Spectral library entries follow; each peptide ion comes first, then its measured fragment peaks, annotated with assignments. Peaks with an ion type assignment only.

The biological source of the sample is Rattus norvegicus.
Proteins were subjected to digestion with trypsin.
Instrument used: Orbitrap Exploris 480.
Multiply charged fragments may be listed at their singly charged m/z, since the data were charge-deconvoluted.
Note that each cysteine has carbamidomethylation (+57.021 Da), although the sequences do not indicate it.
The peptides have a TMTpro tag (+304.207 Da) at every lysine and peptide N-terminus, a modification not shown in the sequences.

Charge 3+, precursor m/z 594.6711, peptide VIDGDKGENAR
[
158.09	5 y1-NH3
175.12	17 y1
246.16	5 y2
305.21	13 whole tag
360.20	9 y3
376.29	6 a1
404.28	16 b1
517.36	5 b2
632.39	14 b3
804.44	12 b5
978.56	21 y6
1150.61	32 y8
1378.72	5 y10
1782.00	100 precursor
]
Confidence: near certain, 99%

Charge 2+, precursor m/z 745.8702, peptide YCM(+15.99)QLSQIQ
[
147.08	100 y1
216.10	40 internal SQ
242.15	11 y2-H2O
260.16	42 y2
305.21	18 whole tag
311.17	11 internal QLS-H2O
329.18	10 internal QLS
370.21	7 y3-H2O
468.28	55 b1
628.31	69 b2
711.34	19 b3-CH4SO
775.34	42 b3
839.40	33 b4-CH4SO
875.41	7 a4
903.40	97 b4
952.49	16 b5-CH4SO
1016.49	14 b5
1039.52	10 b6-CH4SO
1085.51	12 b6-H2O
1167.58	10 b7-CH4SO
]
Confidence: near certain, 99%

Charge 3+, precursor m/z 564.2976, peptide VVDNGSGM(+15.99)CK
[
205.06	10 internal GM(+15.99)
230.08	5 internal DN
297.66	7 y2-NH3(2+)
305.21	33 whole tag
306.18	12 y2(2+)
376.29	16 a1
379.70	8 y3(2+)
404.28	66 b1
451.32	93 y1
503.35	50 b2
611.35	100 y2
618.38	55 b3
694.38	19 y3-CH4SO
732.42	19 b4
751.41	12 y4-CH4SO
789.44	24 b5
848.48	4 a6
876.47	6 b6
916.47	8 b7-NH3
933.49	19 b7
]
Confidence: near certain, 99%

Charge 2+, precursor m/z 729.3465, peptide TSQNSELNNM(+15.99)
[
166.05	40 y1
263.07	27 y2-NH3
280.10	46 y2
493.29	33 b2
621.35	33 b3
735.39	76 b4
951.47	100 b6
]
Confidence: near certain, 99%